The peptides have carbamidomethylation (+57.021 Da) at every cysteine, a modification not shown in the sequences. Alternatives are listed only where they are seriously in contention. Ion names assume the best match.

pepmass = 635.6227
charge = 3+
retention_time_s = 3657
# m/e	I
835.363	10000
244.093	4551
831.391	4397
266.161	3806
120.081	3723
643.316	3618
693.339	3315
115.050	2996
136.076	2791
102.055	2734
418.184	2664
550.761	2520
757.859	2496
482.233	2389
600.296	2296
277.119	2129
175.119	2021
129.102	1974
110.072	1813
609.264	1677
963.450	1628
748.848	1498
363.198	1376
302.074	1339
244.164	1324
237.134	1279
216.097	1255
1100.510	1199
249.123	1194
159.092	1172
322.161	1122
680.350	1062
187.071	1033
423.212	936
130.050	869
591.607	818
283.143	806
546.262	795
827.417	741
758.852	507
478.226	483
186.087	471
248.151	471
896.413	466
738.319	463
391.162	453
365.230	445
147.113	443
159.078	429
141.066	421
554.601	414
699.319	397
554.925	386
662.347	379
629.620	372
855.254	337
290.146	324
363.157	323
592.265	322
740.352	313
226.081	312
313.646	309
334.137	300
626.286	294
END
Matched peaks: [(175.119, "y1 +R"), (363.198, "y3 +TS"), (478.226, "y4 +D"), (609.264, "y5 +M"), (835.363, "y7 +PE"), (418.184, "y7(2+)"), (963.450, "y8 +K"), (482.233, "y8(2+)"), (1100.510, "y9 +H"), (550.761, "y9(2+)"), (600.296, "y10(2+) +V"), (693.339, "y11(2+) +W"), (757.859, "y12(2+) +E"), (831.391, "y13(2+) +F"), (115.050, "b2 +GG"), (244.093, "b3 +E"), (391.162, "b4 +F"), (748.848, "y12-H2O(2+)"), (226.081, "b3-H2O"), (216.097, "a3"), (629.620, "p-H2O(3+)"), (159.078, "GE-CO internal"), (187.071, "GE internal"), (237.134, "VH internal"), (249.123, "EF-CO internal"), (266.161, "HK internal"), (277.119, "EF internal"), (334.137, "GEF internal"), (365.230, "VHK internal"), (423.212, "WVH internal"), (102.055, "immonium E"), (110.072, "immonium H"), (120.081, "immonium F"), (159.092, "immonium W")]
Suggested sequence: GGEFEWVHKPEMDTSR 99%
Mods: none | Calculated monoisotopic mass: 1903.8523 Da | Precursor mass error: -3.2 ppm | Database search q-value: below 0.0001 | Neutral mass: 1903.846 Da | Residues the ladder does not order: P10-E11, T14-S15

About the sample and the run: Species of origin: Arabidopsis thaliana. The sample: strain: Columbia-0; genotype: wild type. Enzyme: trypsin. Tandem mass spectra were obtained on Q Exactive HF by means of HCD fragmentation.